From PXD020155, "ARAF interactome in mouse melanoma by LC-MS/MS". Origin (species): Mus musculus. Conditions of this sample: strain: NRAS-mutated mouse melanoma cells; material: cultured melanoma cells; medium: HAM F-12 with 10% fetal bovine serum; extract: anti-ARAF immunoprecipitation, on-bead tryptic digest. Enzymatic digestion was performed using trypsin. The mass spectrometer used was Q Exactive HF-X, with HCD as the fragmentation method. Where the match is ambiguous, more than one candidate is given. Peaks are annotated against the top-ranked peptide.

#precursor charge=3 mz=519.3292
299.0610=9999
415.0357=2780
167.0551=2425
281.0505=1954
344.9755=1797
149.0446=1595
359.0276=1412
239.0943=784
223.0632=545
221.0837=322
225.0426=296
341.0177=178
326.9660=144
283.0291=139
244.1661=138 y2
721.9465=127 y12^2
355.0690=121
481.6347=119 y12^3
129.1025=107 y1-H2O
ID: LPFRKPLIVFTPK
Est. probability: 60%
Close rivals: other [40%]